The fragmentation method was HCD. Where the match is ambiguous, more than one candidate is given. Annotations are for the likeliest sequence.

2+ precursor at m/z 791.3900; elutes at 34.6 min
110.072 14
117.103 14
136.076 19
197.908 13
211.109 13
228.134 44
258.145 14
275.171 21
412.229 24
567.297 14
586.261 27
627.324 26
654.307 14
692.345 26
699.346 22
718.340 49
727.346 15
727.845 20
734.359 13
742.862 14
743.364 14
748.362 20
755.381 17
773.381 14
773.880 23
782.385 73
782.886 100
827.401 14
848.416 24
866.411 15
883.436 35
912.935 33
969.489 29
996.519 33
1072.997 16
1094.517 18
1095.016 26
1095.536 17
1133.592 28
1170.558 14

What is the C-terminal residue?
K (lysine).

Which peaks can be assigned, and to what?
y2 = 275.171 | y3 = 412.229 | y5 = 627.324 | y6 = 755.381 | y7 = 883.436 | y8 = 996.519 | y9 = 1133.592 | y9 2+ = 567.297 | y11 2+ = 692.345 | y12 2+ = 742.862 | b5 = 586.261 | b6 = 699.346 | b7 = 827.401 | b10 = 1170.558 | b11 2+ = 654.307 | b12 2+ = 718.340 | y7-NH3 = 866.411 | y12-NH3 2+ = 734.359 | a3 = 258.145 | precursor-H2O 2+ = 782.385 | precursor-NH3 2+ = 782.886 | immonium H = 110.072 | immonium Y = 136.076 | y12 2+ iso1 = 743.364

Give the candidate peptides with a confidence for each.
- PTSYHLQQSQHQK 90%

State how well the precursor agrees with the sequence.
Theoretical m/z 791.3921; mass error -2.6 ppm.

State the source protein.
Transcription factor EB (TFEB, P19484), residues 79 to 91.

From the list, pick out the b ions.
b5, b6, b7, b10, b11 and b12.